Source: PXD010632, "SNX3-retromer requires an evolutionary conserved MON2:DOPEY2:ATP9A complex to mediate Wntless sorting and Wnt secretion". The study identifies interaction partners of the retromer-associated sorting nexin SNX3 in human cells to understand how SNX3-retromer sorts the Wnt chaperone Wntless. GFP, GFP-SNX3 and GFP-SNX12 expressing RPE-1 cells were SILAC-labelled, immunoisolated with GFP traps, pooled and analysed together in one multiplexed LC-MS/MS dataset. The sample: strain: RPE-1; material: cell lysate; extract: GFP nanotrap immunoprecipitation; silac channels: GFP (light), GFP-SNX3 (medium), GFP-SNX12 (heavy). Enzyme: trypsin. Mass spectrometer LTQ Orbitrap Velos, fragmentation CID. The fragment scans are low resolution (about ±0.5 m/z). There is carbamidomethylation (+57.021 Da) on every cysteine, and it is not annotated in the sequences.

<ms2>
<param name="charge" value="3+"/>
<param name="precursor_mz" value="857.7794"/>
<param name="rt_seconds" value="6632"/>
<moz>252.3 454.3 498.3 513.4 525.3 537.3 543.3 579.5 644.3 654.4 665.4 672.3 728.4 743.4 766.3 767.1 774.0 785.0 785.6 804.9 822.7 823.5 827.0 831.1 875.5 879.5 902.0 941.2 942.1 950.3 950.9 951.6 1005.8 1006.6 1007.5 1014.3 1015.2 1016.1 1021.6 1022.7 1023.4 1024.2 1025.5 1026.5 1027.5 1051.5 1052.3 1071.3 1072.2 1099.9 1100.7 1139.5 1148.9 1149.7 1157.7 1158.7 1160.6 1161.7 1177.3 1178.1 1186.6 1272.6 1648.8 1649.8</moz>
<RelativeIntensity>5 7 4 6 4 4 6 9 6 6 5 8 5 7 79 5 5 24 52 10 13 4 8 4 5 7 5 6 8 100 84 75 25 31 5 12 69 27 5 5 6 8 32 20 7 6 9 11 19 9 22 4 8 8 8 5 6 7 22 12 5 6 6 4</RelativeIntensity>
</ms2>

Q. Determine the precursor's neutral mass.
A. It is 2570.316 Da, since (m/z − 1.00728) × 3 gives that value.

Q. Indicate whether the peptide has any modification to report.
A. Yes, it has a SILAC label on K15 and a heavy SILAC label on R24.

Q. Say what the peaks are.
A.
* 252.3 = y2+
* 728.4 = y6+
* 1025.5 = y9+
* 513.4 = y9++
* 1157.7 = y10+
* 579.5 = y10++
* 1272.6 = y11+
* 902.0 = y16++
* 950.3 = y17++
* 1015.2 = y18++
* 1071.3 = y19++
* 1099.9 = y20++
* 1148.9 = y21++
* 766.3 = y21+++
* 1177.3 = y22++
* 543.3 = b6+
* 672.3 = b7+
* 774.0 = b15++
* 1160.6 = b22++
* 525.3 = b6-H2O+
* 654.4 = b7-H2O+
* 644.3 = a7+
* 822.7 = b16++ or y14++
* 1026.5 = y9+ 13C
* 1158.7 = y10+ 13C

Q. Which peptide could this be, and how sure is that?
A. AFGPGLEPTGCIVDK[+4.0251]PAEFTIDAR[+6.0201]
Confidence: 98%